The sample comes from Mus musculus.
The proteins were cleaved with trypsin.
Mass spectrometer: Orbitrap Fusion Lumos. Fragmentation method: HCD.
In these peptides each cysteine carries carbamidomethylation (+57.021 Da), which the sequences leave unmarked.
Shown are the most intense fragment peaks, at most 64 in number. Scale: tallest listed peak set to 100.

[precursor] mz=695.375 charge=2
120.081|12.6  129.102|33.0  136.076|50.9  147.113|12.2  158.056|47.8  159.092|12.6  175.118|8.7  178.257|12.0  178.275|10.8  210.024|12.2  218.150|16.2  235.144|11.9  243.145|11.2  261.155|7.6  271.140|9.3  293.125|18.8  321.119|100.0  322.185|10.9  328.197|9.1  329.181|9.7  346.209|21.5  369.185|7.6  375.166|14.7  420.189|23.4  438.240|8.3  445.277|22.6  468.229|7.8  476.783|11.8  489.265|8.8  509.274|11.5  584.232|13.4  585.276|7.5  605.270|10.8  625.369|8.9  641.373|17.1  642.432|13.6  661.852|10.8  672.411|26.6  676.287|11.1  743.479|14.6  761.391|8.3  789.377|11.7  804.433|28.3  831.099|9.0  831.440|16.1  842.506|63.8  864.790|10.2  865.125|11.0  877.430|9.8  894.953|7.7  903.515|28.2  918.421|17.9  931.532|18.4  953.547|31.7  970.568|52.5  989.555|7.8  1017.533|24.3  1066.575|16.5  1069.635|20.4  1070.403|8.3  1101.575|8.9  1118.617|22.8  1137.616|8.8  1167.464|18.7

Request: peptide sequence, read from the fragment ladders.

The precursor m/z of 695.375 at charge 2+ translates to a neutral mass of 1388.735 Da.

Here is the y series, read from the C-terminus and starting from water plus a proton (19.018):
y1 147.113: +128.095 = K
y2 218.150: +71.037 = A
y3 346.209: +128.059 = Q
y4 445.277: +99.068 = V
y6 672.411: +227.134 = possibly A + R, or L/I + N, or Q + V
y8 842.506: +170.095 = possibly A + V, or G + L/I
y9 970.568: +128.062 = Q
y10 1069.635: +99.067 = V
End of the y ladder to MH+: 320.11 = unidentified residues

The b ions, taken from the N-terminus, build up from a proton (1.007):
b1 158.056: +157.049 = N with the terminal +43.01
b2 321.119: +163.063 = Y
b3 420.189: +99.070 = V
b5 605.270: +185.081 = possibly A + N, or G + Q

Between the cleavages of b 605.270 and y 842.506, by the precursor mass: 57.03 = G
Between the cleavages of b 605.270 and y 672.411, by the precursor mass: 113.07 = L/I

Reading, N- to C-terminus: [Carbamyl]-NYVQGL<gap 227.134>VQAK (unresolved stretches are given as masses). L stands for leucine or isoleucine, which have the same mass.

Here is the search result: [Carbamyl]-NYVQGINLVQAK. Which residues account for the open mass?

The gap of 227.134 is NL, calculated 227.127.
The peptide's calculated mass is 1388.741 Da.

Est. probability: 0.90
Fragment matches: y1 at 147.113, y2 at 218.150, y3 at 346.209, y4 at 445.277, y6 at 672.411, y8 at 842.506, y9 at 970.568, y10 at 1069.635, b1 at 158.056, b2 at 321.119, b3 at 420.189, b5 at 605.270, y1-H2O at 129.102, y3-NH3 at 329.181, y6-NH3^2+ at 328.197, y9-NH3 at 953.547, a2 at 293.125, immonium Y at 136.076